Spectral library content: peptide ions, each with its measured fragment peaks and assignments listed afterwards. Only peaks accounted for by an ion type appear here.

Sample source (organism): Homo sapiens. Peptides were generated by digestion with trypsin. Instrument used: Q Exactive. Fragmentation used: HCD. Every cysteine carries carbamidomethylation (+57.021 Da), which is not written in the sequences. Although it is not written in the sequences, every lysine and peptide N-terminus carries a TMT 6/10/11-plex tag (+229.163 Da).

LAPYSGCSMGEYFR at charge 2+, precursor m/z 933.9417
120.081(0.073) <Imm-F>
136.076(0.137) <Imm-Y>
175.119(0.245) <y1>
230.170(1.000) <tag ion>
305.161(0.074) <y2-NH3>
315.260(0.459) <a1>
322.187(0.066) <y2>
343.255(0.750) <b1>
348.156(0.056) <int(PYS)>
386.297(0.161) <a2>
414.292(0.350) <b2>
485.251(0.207) <y3>
671.316(0.097) <y5>
674.409(0.079) <b4>
761.437(0.061) <b5>
802.358(0.093) <y6>
978.495(0.056) <b7>
1065.528(0.058) <b8>
1106.443(0.102) <y9>
1193.474(0.215) <y10>
1253.586(0.063) <b10>
1356.537(0.061) <y11>
1382.630(0.065) <b11>
1453.592(0.388) <y12>
1524.627(0.207) <y13>
How sure: 99%

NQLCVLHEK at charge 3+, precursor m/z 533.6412
110.071(1.000) <Imm-H>
133.043(0.185) <Imm-C(cam)>
230.170(0.462) <tag ion>
239.114(0.088) <int(HE-CO)>
249.098(0.141) <int(HE-H2O)>
267.109(0.134) <int(HE)>
321.693(0.383) <y3++>
376.276(0.501) <y1>
472.272(0.389) <b2>
505.319(0.718) <y2>
557.362(0.101) <a3>
585.357(0.442) <b3>
642.379(0.566) <y3>
717.393(0.141) <a4>
745.388(0.662) <b4>
755.462(0.192) <y4>
816.461(0.109) <a5>
844.456(0.358) <b5>
957.540(0.192) <b6>
How sure: 98%

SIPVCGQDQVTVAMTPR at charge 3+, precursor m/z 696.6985
101.071(0.068) <Imm-Q>
133.043(0.260) <Imm-C(cam)>
173.129(0.080) <int(VT-CO)>
175.119(0.102) <y1>
186.088(0.093) <int(GQ)>
201.124(0.067) <int(VT)>
218.060(0.078) <int(CG)>
230.170(0.114) <tag ion>
244.093(0.140) <int(QD)>
255.146(0.281) <y2-NH3>
272.172(0.197) <y2>
301.115(0.098) <int(GQD)>
317.203(0.205) <b1>
346.118(0.117) <int(CGQ)>
373.220(0.101) <y3>
402.292(0.161) <a2>
430.287(1.000) <b2>
461.146(0.160) <int(CGQD)>
504.260(0.125) <y4>
527.341(0.090) <b3>
575.298(0.322) <y5>
598.414(0.208) <a4>
626.409(0.824) <b4>
657.268(0.067) <int(PVCGQD)>
674.367(0.190) <y6>
775.414(0.623) <y7>
786.440(0.246) <b5>
843.462(0.085) <b6>
874.483(0.201) <y8>
1002.541(0.082) <y9>
1003.543(0.086) <y9 isotope>
1086.547(0.091) <b8>
1117.567(0.076) <y10>
1118.570(0.097) <y10 isotope>
How sure: 99%